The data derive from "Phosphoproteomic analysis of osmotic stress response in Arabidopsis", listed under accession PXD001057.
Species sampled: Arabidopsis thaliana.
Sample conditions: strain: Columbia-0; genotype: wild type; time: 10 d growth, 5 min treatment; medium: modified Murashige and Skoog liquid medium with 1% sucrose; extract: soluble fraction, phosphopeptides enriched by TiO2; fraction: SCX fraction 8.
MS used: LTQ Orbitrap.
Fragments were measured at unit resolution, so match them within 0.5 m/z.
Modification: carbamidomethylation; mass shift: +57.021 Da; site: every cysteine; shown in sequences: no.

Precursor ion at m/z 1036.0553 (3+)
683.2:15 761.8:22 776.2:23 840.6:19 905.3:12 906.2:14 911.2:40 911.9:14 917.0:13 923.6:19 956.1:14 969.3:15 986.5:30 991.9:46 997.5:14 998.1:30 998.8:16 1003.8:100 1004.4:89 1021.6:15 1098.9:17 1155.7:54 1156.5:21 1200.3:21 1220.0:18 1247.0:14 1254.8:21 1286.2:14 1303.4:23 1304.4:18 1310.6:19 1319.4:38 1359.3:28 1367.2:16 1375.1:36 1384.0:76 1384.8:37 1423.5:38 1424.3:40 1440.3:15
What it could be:
#1 IEEES[+79.9663]ENEEEEEGEEEDDDEEVKEK (very high, 99%)
Modifications: phosphorylation on S5; Formula: C119H181N28O67P; Theoretical neutral mass: 3105.1354 Da; Explained intensity: 45%; Bond coverage: 9 of 24; Protein: Protein TPLATE (TPLATE, F4J8D3); Location: 1096-1120; Organism: Arabidopsis thaliana; Residues whose order the peaks leave open: E2-E6, G13-E14, E15-D17, E20-K25
Interpreted peaks: 761.8 [y(6)], 991.9 [y(8)], 683.2 [y(11) 2+], 776.2 [y(13) 2+], 840.6 [y(14) 2+], 905.3 [y(15) 2+], 1098.9 [y(18) 2+], 1155.7 [y(19) 2+], 998.8 [y(24) 3+], 1254.8 [y(21)-H3PO4 2+], 1319.4 [y(22)-H3PO4 2+], 1359.3 [y(22)-H2O 2+], 1384.0 [y(23)-H3PO4 2+], 1367.2 [b(23)-H3PO4 2+], 1003.8 [p-H3PO4 3+]